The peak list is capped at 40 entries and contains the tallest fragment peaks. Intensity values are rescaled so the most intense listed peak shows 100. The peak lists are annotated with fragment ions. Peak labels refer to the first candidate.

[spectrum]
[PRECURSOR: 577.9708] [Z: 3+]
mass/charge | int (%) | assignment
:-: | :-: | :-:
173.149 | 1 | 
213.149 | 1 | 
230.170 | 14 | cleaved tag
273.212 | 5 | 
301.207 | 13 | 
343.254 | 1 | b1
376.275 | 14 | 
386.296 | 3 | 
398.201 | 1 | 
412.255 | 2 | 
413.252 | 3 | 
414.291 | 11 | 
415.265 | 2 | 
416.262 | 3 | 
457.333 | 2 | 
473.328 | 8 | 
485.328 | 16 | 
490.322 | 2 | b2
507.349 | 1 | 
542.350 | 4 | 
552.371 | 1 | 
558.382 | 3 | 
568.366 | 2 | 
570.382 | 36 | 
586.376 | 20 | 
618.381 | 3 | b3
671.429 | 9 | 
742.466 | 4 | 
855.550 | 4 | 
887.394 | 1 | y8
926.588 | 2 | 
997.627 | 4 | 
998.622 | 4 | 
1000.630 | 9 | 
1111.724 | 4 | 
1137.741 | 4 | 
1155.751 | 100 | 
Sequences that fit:
  [TMT6plex]-LFQVQGTDSHNTR - fairly confident
Modifications: a TMT 6/10/11-plex tag on the N-terminus
Molecular formula: C71[13C]4H119N22[15N]O24
Theoretical neutral mass: 1730.8903 Da
Bonds covered: 4 of 12
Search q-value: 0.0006
Source protein: Villin-like protein (VILL, O15195)
Location: 510-522
Measured neutral mass: 1730.891 Da

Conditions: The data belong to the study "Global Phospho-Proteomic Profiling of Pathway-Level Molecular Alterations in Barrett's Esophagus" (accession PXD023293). The sample material stems from Homo sapiens. Conditions of this sample: material: esophageal biopsy; multiplexed: Barrett's esophagus, paired adjacent normal and non-Barrett's control biopsies. The proteins were cleaved with trypsin. The mass spectrometer used for acquisition was Q Exactive HF-X. Processing: isotope clusters collapsed and converted to charge 1; other peaks left as measured.